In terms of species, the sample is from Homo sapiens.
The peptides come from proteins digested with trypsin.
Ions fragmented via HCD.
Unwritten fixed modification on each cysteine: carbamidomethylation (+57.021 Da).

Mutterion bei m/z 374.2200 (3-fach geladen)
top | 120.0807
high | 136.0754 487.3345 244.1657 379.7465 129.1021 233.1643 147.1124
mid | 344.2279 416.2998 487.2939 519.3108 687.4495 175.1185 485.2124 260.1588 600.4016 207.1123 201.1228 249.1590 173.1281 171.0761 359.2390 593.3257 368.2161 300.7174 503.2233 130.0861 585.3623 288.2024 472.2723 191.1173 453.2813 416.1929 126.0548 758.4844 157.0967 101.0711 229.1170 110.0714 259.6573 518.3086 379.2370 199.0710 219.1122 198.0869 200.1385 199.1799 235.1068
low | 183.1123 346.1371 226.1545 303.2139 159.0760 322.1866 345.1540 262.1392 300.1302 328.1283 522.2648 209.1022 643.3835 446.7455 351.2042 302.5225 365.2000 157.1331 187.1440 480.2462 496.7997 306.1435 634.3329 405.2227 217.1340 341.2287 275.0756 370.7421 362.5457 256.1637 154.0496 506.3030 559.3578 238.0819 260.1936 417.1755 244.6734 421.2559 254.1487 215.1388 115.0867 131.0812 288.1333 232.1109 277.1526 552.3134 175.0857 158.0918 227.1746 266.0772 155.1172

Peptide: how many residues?
10 amino acid residues.

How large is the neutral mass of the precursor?
1119.638 Da, calculated as (m/z − 1.00728) × 3.

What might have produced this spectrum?
  QSFASLALRK	0.99

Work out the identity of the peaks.
- 101.0711: a1
- 120.0807: Imm-F
- 129.1021: y1-H2O
- 130.0861: y1-NH3
- 147.1124: y1
- 198.0869: b2-H2O
- 199.0710: b2-NH3
- 200.1385: y3-NH3++
- 288.1333: internal SFA-H2O
- 300.7174: y5++
- 302.5225: y8+++
- 303.2139: y2
- 306.1435: internal SFA
- 341.2287: internal ALR
- 344.2279: y6++
- 345.1540: b3-H2O
- 346.1371: b3-NH3
- 368.2161: prec-H2O+++
- 370.7421: y7-H2O++
- 379.7465: y7++
- 416.1929: b4-H2O
- 416.2998: y3
- 417.1755: b4-NH3
- 453.2813: y8++
- 487.3345: y4
- 496.7997: y9++
- 503.2233: b5-H2O
- 687.4495: y6
- 758.4844: y7